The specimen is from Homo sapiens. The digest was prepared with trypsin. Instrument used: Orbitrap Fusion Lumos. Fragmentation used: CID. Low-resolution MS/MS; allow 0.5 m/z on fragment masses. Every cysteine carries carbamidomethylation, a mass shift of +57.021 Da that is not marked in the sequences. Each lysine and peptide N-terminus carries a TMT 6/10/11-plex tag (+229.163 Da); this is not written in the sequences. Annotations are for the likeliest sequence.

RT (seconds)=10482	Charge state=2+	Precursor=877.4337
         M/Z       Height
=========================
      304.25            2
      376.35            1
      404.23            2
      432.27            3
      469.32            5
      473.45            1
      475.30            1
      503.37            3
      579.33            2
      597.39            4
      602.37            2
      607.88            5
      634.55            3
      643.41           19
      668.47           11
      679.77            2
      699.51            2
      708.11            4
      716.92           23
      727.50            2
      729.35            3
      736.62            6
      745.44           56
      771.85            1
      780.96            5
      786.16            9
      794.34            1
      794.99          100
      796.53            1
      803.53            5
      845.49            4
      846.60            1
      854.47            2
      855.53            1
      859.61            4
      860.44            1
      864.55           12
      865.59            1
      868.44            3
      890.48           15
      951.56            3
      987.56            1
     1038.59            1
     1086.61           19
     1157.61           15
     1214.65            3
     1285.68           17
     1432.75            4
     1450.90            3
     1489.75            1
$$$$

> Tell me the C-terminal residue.
F (phenylalanine).

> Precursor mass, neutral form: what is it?
Result 1752.853 Da; calc: (m/z − 1.00728) × 2.

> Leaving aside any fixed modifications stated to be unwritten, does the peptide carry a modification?
No modifications to list.

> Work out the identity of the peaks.
y4+ at 469.32, y6+ +GA at 597.39, y7+ +A at 668.47, y9+ +PV at 864.55, y10+ +S at 951.56, b3+ +ENE at 602.37, b5+ +NS at 803.53, b6+ +S at 890.48, b7+ +P at 987.56, b8+ +V at 1086.61, b9+ +A at 1157.61, b10+ +G at 1214.65, b11+ +A at 1285.68, b12+ +F at 1432.75, b13+ +G at 1489.75, y3-H2O+ at 304.25, y6-H2O+ at 579.33, p-H2O++ at 868.44, y9+ isotope at 865.59

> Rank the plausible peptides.
ENENSSPVAGAFGVF - secure